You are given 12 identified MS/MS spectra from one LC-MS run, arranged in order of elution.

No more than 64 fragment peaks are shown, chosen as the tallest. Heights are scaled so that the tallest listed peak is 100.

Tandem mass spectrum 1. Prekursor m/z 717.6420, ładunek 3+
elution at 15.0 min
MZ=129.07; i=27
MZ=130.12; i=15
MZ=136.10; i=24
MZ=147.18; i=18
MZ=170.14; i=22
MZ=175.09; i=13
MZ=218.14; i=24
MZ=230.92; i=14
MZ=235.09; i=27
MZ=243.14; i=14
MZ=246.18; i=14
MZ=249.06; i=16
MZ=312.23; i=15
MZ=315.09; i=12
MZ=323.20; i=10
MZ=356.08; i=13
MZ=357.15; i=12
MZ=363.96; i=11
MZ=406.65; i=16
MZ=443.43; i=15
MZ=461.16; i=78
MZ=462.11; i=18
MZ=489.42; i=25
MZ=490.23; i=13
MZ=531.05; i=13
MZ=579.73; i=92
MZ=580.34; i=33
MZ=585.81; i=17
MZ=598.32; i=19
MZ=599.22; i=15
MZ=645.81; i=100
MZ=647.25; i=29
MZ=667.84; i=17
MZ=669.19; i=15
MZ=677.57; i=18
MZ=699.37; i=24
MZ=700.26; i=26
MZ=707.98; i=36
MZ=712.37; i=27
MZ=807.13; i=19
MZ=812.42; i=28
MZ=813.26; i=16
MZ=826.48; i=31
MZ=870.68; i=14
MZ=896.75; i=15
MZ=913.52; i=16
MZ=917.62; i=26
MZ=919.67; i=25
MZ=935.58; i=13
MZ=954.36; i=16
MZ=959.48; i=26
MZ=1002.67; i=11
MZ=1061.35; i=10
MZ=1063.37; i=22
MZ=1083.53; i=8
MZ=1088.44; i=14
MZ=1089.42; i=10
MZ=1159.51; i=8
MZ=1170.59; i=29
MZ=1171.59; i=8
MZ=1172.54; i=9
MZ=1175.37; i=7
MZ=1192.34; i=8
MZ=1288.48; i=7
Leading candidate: NMNKDEDSEEFTLHPNCK (confidence 0.99)
Modified residues: none | Elemental formula: C88H135N25O34S2 | Calculated monoisotopic mass: 2149.9045 Da | Intensity explained: 28% | From protein: Uncharacterized protein (XELAEV_18044446mg, A0A974H3D2) | Residues whose order the peaks leave open: N1-M2, N3-E9, T12-L13, P15-C17
Explained peaks:
- 461.16: y4
- 580.34: y5-H2O
- 812.42: y7
- 129.07: y1-H2O
- 959.48: y8
- 218.14: a2
- 1063.37: b9
- 598.32: y5
- 147.18: y1
- 462.11: y4 isotope
- 406.65: y10³⁺ or y7²⁺
- 813.26: y7 isotope
- 246.18: b2
- 1088.44: y9
- 1089.42: y9 isotope
- 1192.34: b10
- 1175.37: b10-NH3

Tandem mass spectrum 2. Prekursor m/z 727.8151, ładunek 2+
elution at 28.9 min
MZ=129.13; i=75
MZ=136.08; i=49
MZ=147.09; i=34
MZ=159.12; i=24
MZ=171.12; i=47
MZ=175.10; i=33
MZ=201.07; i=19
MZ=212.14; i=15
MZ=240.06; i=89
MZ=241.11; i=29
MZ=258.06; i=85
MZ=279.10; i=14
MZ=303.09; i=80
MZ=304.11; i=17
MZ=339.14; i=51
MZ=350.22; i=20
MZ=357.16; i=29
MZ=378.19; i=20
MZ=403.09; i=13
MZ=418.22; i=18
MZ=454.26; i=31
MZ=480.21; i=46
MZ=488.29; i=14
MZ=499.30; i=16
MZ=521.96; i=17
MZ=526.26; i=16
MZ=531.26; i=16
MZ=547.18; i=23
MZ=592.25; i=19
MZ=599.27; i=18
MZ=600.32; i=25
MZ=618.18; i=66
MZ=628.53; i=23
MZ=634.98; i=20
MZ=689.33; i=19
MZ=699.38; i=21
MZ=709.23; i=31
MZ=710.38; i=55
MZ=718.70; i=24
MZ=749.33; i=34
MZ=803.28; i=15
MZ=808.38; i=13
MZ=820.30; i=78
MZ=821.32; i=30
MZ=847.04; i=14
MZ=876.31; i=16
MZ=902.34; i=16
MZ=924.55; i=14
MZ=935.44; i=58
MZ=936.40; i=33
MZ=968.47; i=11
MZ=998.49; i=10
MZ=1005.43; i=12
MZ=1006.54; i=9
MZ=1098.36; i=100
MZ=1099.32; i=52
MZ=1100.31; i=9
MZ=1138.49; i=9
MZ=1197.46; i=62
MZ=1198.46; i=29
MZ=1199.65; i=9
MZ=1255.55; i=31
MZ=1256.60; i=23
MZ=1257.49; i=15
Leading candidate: EQVYDAMAEDQR (confidence 0.99)
Modified residues: none | Elemental formula: C59H91N17O24S | Calculated monoisotopic mass: 1453.6144 Da | Intensity explained: 55% | Residues whose order the peaks leave open: E1-Q2, M7-A8
Explained peaks:
- 1098.36: y9
- 240.06: b2-H2O
- 258.06: b2
- 303.09: y2
- 820.30: y7
- 618.18: y5 or b5-NH3
- 1197.46: y10
- 935.44: y8
- 1099.32: y9 isotope
- 339.14: b3-H2O
- 136.08: imm Y
- 749.33: y6
- 936.40: y8 isotope
- 175.10: y1
- 821.32: y7 isotope
- 357.16: b3
- 1198.46: y10 isotope
- 600.32: y5-H2O
- 718.70: prec-H2O²⁺
- 547.18: y4
- 418.22: y3
- 599.27: y10²⁺
- 803.28: y7-NH3

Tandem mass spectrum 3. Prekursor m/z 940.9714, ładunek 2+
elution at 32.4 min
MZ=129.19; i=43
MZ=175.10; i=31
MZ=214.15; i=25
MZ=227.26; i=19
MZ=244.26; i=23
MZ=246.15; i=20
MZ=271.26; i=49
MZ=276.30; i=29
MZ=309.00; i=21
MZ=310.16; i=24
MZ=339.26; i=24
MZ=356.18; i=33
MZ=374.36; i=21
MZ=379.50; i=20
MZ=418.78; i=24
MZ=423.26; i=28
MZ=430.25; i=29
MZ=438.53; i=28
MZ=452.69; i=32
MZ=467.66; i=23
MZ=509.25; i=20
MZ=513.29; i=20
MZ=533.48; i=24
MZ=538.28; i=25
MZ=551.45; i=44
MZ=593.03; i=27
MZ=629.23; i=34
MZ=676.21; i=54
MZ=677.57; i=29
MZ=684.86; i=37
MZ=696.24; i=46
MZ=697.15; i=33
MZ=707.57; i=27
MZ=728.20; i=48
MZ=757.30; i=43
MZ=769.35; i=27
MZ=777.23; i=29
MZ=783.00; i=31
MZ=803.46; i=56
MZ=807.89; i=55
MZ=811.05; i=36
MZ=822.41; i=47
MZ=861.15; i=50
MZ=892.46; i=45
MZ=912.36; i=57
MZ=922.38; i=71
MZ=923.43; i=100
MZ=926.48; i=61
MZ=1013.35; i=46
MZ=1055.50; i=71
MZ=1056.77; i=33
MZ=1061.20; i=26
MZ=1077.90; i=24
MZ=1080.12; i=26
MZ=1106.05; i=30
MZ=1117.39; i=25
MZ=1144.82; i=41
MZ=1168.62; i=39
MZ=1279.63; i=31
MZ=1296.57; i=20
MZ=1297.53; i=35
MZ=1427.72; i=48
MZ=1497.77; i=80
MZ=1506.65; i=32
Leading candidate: AAQIAEEIESSSQYKAR (confidence 0.99)
Modified residues: none | Elemental formula: C79H129N23O30 | Calculated monoisotopic mass: 1879.9276 Da | Intensity explained: 19% | Residues whose order the peaks leave open: A1-Q3, A5-E6, S10-Y14
Explained peaks:
- 1497.77: y13
- 1055.50: y9
- 926.48: y8
- 271.26: b3
- 1168.62: y10
- 1297.53: y11
- 356.18: y3-H2O or a4
- 175.10: y1
- 374.36: y3
- 246.15: y2

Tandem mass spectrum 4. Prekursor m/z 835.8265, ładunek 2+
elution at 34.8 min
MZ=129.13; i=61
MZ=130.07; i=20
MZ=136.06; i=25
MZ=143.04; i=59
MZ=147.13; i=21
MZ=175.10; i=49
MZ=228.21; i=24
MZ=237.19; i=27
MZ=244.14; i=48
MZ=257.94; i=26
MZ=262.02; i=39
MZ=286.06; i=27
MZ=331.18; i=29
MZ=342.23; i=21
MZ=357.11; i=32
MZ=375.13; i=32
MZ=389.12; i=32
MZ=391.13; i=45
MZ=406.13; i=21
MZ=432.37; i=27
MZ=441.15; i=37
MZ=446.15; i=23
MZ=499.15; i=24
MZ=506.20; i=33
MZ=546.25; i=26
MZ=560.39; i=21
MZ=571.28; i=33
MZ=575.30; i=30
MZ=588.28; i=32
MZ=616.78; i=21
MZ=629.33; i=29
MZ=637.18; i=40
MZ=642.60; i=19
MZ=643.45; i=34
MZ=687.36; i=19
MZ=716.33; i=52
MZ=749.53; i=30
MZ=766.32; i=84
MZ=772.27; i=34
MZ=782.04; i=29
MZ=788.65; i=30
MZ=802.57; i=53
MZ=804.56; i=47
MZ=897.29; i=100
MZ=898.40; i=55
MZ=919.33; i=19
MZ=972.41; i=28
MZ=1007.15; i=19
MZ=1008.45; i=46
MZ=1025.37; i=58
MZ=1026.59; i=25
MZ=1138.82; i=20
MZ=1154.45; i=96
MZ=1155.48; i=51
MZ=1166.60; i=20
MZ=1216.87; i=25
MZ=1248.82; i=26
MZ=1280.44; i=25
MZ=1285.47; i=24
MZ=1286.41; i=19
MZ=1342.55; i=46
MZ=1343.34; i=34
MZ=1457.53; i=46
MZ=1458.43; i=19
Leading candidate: AAADGMEQMEMDESR (confidence 0.99)
Modified residues: none | Elemental formula: C63H103N19O28S3 | Calculated monoisotopic mass: 1669.6382 Da | Intensity explained: 42% | Residues whose order the peaks leave open: none
Explained peaks:
- 897.29: y7
- 1154.45: y9
- 766.32: y6
- 143.04: b2
- 1025.37: y8
- 898.40: y7 isotope
- 1155.48: y9 isotope
- 175.10: y1
- 1342.55: y11
- 1457.53: y12
- 391.13: y3
- 637.18: y5
- 262.02: y2
- 643.45: y10²⁺
- 506.20: y4
- 1280.44: b12
- 1285.47: y10
- 499.15: b6-H2O
- 1286.41: y10 isotope
- 1458.43: y12 isotope

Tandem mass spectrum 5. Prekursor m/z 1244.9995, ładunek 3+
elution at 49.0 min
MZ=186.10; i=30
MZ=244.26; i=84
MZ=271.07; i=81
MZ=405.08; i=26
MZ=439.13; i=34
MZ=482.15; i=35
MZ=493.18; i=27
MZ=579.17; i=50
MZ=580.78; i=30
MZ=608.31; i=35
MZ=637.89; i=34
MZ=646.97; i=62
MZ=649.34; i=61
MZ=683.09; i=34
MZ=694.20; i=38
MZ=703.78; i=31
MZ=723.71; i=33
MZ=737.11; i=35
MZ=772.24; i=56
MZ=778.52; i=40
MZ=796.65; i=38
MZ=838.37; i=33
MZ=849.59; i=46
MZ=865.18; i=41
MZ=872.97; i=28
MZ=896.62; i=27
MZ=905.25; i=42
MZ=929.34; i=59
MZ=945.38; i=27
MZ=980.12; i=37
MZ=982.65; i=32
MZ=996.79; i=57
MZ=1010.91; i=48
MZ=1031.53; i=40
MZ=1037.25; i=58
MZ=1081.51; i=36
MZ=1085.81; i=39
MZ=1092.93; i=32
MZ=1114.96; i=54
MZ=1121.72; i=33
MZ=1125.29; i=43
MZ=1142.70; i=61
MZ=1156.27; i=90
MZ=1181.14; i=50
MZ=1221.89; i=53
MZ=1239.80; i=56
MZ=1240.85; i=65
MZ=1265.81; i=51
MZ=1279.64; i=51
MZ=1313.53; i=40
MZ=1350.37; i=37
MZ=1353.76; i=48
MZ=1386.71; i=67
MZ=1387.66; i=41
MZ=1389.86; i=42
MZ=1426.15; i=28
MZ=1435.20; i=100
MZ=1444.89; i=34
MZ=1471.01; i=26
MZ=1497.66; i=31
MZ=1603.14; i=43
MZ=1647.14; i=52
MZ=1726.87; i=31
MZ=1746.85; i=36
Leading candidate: QAAPAAPLKNPPASASSIAPQTWQGSAPNKPAAQAIPK (confidence 0.85); or something unlisted (confidence 0.15)
Modified residues: none | Elemental formula: C166H266N48O50 | Calculated monoisotopic mass: 3731.9747 Da | Intensity explained: 13% | From protein: Nuclear pore complex protein Nup214 (nup214.L, Q9PVZ2) | Residues whose order the peaks leave open: Q1-A3, P4-A5, A6-N10, P11-A19, P20-P28, N29-K30, P31-K38
Explained peaks:
- 271.07: b3
- 1386.71: y28²⁺
- 1037.25: y10
- 980.12: b30³⁺
- 439.13: b5
- 872.97: b19²⁺
- 945.38: b10-NH3
- 493.18: b6-NH3

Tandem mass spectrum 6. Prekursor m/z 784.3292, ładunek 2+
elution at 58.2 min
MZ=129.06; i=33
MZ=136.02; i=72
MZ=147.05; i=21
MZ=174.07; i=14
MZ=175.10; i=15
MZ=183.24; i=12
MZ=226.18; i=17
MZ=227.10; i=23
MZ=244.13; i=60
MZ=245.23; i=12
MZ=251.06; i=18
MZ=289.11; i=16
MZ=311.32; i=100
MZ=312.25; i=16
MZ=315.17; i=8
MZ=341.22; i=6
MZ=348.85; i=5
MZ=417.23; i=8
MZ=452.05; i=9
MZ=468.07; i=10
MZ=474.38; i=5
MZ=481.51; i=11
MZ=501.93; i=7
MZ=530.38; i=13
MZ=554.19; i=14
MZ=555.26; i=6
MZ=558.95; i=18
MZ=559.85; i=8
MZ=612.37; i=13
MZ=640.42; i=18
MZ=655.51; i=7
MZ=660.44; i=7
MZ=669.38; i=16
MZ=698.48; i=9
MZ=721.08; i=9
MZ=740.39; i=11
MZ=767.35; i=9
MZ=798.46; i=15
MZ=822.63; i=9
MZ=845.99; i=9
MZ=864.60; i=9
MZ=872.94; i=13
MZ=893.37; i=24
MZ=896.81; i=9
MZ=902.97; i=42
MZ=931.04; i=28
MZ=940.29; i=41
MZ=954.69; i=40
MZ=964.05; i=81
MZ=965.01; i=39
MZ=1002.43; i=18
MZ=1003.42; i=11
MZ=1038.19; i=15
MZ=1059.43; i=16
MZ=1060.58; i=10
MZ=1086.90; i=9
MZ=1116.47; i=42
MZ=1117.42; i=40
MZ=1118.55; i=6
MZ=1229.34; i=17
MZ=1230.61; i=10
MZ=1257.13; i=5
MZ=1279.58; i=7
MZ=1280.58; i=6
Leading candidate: [+42.0106]-MDYGGGFEDHELR (confidence 0.99)
Modified residues: acetylation on the N-terminus | Elemental formula: C67H94N18O24S | Calculated monoisotopic mass: 1566.6409 Da | Intensity explained: 29% | From protein: Maternal DNA replication licensing factor mcm3 (mmcm3, P49739) | Residues whose order the peaks leave open: G6-F7, E11-L12
Explained peaks:
- 136.02: imm Y
- 1116.47: y10
- 640.42: y11²⁺
- 1002.43: y8
- 558.95: y10²⁺
- 289.11: b2
- 1059.43: y9
- 669.38: y5
- 798.46: y6
- 175.10: y1
- 554.19: y4
- 174.07: b1
- 530.38: y9²⁺
- 1003.42: y8 isotope
- 1060.58: y9 isotope
- 452.05: b3
- 417.23: y3
- 501.93: y8²⁺
- 1279.58: y11
- 1280.58: y11 isotope
- 555.26: y4 isotope

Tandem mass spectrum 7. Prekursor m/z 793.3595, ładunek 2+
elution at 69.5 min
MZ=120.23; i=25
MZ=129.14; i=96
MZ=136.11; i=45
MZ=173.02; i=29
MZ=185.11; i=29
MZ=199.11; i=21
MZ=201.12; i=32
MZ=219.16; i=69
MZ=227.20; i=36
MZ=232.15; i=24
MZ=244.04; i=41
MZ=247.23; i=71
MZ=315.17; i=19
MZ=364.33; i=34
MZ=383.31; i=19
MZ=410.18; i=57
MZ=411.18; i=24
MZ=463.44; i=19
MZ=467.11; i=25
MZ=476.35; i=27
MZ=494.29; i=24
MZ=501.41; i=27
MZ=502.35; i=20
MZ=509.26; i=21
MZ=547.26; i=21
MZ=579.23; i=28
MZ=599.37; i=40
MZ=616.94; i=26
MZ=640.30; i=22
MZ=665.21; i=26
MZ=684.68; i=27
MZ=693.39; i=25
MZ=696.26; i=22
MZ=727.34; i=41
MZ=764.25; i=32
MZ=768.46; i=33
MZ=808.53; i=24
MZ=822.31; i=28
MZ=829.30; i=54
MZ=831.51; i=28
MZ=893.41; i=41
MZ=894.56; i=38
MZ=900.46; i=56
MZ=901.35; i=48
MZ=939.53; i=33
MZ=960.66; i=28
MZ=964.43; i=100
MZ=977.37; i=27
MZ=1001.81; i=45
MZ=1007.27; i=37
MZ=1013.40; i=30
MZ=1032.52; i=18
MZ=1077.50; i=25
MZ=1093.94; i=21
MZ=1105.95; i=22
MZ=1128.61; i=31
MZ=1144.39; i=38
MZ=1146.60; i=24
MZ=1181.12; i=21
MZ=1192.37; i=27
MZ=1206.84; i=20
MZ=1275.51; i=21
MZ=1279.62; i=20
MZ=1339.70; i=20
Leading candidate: VFFDIAANECPM[+15.9949]GR (confidence 0.99)
Modified residues: oxidation on M12 | Elemental formula: C69H104N18O21S2 | Calculated monoisotopic mass: 1584.7065 Da | Intensity explained: 29% | From protein: Peptidyl-prolyl cis-trans isomerase (ppia.S, Q8AVP8) | Residues whose order the peaks leave open: V1-F2, N8-E9, P11-M12, G13-R14
Explained peaks:
- 964.43: y9
- 247.23: b2
- 219.16: a2
- 893.41: y8
- 1007.27: b9
- 764.25: b7
- 579.23: y5
- 822.31: y7
- 476.35: y4
- 1192.37: y11
- 120.23: imm F
- 693.39: b6
- 1077.50: y10
- 232.15: y2
- 509.26: b4
- 1339.70: y12

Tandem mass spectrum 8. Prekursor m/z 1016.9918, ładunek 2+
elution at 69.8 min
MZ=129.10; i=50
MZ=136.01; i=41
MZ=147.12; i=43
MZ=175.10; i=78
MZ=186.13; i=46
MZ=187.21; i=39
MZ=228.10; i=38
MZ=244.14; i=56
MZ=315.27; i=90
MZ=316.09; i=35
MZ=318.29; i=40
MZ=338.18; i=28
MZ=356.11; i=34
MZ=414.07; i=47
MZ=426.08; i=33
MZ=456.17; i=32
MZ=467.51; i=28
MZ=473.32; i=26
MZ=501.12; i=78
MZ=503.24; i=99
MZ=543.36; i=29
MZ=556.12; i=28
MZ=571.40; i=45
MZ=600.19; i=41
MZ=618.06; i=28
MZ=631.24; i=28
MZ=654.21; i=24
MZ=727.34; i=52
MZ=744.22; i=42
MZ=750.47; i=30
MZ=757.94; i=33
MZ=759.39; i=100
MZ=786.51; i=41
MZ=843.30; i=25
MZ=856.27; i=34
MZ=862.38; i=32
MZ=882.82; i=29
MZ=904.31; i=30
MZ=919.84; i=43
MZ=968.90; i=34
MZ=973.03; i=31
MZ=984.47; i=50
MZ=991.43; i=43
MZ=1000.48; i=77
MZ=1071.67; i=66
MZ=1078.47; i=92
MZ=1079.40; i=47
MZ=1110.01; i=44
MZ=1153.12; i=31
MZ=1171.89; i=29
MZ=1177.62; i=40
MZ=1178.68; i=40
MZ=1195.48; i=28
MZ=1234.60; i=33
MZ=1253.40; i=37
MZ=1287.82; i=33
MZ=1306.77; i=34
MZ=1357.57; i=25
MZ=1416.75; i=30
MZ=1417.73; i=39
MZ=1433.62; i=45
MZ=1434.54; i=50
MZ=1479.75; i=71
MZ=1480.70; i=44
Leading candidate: ANEWVQQVSELMDGKGGGK (confidence 0.99)
Modified residues: none | Elemental formula: C86H137N25O30S | Calculated monoisotopic mass: 2031.9684 Da | Intensity explained: 27% | Residues whose order the peaks leave open: A1-N2, E3-W4, L11-D13, G14-G18
Explained peaks:
- 503.24: y6
- 1078.47: y11
- 501.12: b4
- 1434.54: y14 isotope
- 129.10: y1-H2O
- 1079.40: y11 isotope
- 186.13: b2
- 1433.62: y14
- 991.43: y10
- 147.12: y1
- 600.19: b5
- 1177.62: y12
- 856.27: b7
- 862.38: y9

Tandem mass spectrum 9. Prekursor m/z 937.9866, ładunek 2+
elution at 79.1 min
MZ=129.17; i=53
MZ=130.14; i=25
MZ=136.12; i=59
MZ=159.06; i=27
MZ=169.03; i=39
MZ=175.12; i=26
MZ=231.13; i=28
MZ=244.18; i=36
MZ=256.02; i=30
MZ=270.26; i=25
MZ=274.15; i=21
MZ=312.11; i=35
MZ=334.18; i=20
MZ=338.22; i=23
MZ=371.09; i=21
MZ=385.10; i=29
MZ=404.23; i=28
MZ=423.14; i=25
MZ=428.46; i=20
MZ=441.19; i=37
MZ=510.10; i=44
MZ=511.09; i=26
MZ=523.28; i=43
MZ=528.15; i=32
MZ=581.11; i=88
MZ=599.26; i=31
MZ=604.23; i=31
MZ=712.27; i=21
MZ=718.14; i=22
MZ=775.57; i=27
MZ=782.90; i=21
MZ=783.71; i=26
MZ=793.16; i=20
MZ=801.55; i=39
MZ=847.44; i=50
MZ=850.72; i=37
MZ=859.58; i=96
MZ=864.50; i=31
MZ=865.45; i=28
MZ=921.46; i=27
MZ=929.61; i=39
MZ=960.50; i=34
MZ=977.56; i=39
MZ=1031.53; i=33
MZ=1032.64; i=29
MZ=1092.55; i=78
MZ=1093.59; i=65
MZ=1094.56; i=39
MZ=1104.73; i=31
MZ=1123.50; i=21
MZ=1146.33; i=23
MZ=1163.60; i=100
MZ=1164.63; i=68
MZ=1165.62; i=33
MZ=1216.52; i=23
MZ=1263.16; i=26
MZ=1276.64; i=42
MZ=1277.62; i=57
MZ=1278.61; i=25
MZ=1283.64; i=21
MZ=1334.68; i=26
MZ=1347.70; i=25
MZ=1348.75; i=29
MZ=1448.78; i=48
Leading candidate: [-17.0265]-QVTESALADLNNIGKYR (confidence 0.99)
Modified residues: cyclisation to pyroglutamate on the N-terminus | Elemental formula: C81H131N23O28 | Calculated monoisotopic mass: 1873.9534 Da | Intensity explained: 39% | From protein: Cytosol aminopeptidase (lap3.L, A0A974I2Y8) | Residues whose order the peaks leave open: Q1-T3, N11-I13, G14-K15
Explained peaks:
- 1163.60: y10
- 1092.55: y9
- 1164.63: y10 isotope
- 1093.59: y9 isotope
- 136.12: imm Y
- 847.44: y7-NH3
- 523.28: y4
- 1276.64: y11
- 977.56: y8
- 441.19: b4
- 312.11: b3
- 528.15: b5
- 599.26: b6
- 864.50: y7
- 1334.68: b13-H2O
- 175.12: y1
- 1347.70: y12
- 423.14: b4-H2O
- 338.22: y2
- 718.14: y13²⁺
- 782.90: y14²⁺
- 712.27: b7

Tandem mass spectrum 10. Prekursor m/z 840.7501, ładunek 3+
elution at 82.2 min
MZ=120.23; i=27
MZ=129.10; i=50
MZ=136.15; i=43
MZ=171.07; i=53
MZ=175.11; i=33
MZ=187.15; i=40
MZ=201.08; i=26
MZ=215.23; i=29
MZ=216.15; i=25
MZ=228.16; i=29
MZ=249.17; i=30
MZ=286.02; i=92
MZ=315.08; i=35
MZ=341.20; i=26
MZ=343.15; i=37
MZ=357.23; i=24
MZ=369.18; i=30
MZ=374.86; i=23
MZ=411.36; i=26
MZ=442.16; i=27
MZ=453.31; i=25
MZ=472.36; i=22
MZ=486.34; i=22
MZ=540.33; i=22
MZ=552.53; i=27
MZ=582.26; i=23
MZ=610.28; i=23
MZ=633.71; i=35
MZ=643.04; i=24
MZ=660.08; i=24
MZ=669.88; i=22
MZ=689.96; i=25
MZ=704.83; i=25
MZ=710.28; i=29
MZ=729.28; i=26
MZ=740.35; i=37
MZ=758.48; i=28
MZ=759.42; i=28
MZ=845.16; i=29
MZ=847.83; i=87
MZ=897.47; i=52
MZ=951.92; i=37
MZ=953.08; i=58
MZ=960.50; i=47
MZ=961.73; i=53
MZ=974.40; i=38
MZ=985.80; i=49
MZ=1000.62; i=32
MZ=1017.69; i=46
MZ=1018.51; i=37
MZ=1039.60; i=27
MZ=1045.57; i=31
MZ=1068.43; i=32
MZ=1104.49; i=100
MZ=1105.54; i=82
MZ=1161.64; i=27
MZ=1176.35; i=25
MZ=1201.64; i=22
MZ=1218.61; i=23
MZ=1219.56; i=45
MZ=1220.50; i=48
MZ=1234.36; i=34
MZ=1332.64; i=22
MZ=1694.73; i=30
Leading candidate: VADVTLQVSQFIDSGHLQEYDR (confidence 0.99)
Modified residues: none | Elemental formula: C110H170N30O38 | Calculated monoisotopic mass: 2519.2292 Da | Intensity explained: 43% | Residues whose order the peaks leave open: V1-A2, S9-Q10, S14-G15, H16-L17, Y20-D21
Explained peaks:
- 1104.49: y9
- 286.02: b3
- 847.83: y14²⁺
- 1105.54: y9 isotope
- 171.07: b2
- 961.73: y16²⁺
- 897.47: y15²⁺
- 960.50: y7
- 1219.56: y10
- 136.15: imm Y
- 740.35: y12²⁺
- 175.11: y1
- 1068.43: y18²⁺
- 1694.73: y14
- 710.28: y5
- 120.23: imm F
- 453.31: y3
- 357.23: a4
- 610.28: y10²⁺
- 582.26: y4
- 1332.64: y11
- 486.34: b5

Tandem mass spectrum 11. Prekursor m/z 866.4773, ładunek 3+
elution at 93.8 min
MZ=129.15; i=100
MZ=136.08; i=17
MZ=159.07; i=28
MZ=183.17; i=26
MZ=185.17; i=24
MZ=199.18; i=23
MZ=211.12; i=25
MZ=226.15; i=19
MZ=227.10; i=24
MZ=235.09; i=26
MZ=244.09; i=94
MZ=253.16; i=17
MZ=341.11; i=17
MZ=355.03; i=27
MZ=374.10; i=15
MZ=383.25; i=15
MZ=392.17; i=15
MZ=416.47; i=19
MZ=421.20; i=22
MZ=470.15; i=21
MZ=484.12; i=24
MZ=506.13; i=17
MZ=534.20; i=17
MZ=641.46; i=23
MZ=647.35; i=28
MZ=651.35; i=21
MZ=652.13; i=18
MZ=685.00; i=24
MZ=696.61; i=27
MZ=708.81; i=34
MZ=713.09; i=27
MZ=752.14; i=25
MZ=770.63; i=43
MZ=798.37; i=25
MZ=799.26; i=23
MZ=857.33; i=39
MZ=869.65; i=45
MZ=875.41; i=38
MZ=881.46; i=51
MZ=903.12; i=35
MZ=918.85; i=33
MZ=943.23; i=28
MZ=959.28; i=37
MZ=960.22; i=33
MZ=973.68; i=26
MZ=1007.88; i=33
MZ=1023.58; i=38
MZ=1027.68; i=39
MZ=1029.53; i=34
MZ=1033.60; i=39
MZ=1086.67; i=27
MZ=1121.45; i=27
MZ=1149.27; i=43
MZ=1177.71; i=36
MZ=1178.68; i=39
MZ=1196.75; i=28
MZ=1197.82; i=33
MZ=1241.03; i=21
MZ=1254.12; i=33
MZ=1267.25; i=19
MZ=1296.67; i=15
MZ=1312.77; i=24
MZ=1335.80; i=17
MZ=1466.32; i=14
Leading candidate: [-17.0265]-QATHLINALIKDPDKEIDELIPK (confidence 0.99)
Modified residues: cyclisation to pyroglutamate on the N-terminus | Elemental formula: C117H193N29O37 | Calculated monoisotopic mass: 2596.4112 Da | Intensity explained: 29% | Residues whose order the peaks leave open: Q1-A2, T3-H4, A8-I10, K11-D12, P13-E19, P22-K23
Explained peaks:
- 129.15: y1-H2O
- 244.09: y2
- 770.63: y13²⁺
- 1177.71: b21²⁺
- 918.85: y16²⁺
- 647.35: b6
- 1121.45: b20²⁺
- 183.17: b2
- 211.12: b4²⁺
- 227.10: y2-NH3
- 421.20: b4
- 651.35: b12²⁺ or y17³⁺
- 470.15: y4
- 226.15: y2-H2O
- 534.20: b5
- 1296.67: y11

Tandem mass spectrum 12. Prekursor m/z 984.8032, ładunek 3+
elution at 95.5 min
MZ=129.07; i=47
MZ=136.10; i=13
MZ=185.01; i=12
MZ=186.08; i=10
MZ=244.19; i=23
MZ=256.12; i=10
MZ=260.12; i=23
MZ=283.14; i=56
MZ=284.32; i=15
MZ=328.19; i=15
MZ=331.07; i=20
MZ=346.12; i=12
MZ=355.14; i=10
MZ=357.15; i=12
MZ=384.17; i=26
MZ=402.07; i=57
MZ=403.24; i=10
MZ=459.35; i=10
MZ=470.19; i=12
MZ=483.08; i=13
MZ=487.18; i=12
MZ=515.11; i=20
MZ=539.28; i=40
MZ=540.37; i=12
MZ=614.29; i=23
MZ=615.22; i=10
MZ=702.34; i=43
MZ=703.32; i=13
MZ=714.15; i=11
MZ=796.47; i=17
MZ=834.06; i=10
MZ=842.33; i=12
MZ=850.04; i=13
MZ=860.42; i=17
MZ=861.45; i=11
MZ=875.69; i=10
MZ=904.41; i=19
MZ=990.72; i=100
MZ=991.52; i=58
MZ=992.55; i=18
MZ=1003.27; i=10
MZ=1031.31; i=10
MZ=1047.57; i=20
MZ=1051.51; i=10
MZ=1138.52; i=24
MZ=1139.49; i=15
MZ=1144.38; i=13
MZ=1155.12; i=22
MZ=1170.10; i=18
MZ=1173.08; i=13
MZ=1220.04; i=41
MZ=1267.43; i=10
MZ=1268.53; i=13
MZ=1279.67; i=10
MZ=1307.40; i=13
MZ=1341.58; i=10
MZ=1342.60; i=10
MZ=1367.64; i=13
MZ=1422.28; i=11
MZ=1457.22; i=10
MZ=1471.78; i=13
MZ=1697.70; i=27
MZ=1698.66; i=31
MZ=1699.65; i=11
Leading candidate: SGDAAIVDMIPGKPMCVESFSDYPPLGR (confidence 0.99)
Modified residues: none | Elemental formula: C129H202N32O41S3 | Calculated monoisotopic mass: 2951.3867 Da | Intensity explained: 53% | From protein: Elongation factor 1-alpha, somatic form (eef1as, P13549) | Residues whose order the peaks leave open: S1-D3, D8-M9, P11-K13, P14-E18, S21-D22, P24-R28
Explained peaks:
- 990.72: y18²⁺
- 402.07: b5
- 702.34: y6
- 1220.04: y22²⁺
- 539.28: y5
- 1698.66: y15 isotope
- 1697.70: y15
- 384.17: b5-H2O
- 1138.52: y10
- 614.29: b7
- 260.12: b3
- 515.11: b6
- 331.07: b4
- 904.41: y8
- 1170.10: y21²⁺
- 860.42: b9
- 328.19: y3-NH3
- 1139.49: y10 isotope
- 136.10: imm Y
- 703.32: y6 isotope
- 540.37: y5 isotope
- 487.18: a6 or b10²⁺
- 842.33: b9-H2O
- 861.45: b9 isotope
- 1051.51: y9
- 403.24: b5 isotope
- 615.22: b7 isotope

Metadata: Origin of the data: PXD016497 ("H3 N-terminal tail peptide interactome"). Material from Xenopus laevis was analysed. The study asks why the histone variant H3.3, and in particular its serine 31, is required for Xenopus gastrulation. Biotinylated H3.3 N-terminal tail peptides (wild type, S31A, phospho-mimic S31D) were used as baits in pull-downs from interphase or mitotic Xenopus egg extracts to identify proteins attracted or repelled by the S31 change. Sample details: material: egg extract; extract: biotinylated H3.3 N-terminal tail peptide pull-down, streptavidin beads. Enzymatic digestion was performed using trypsin. Instrument: Orbitrap Fusion; fragmentation: HCD. Expect fragment mass errors of up to 0.5 m/z.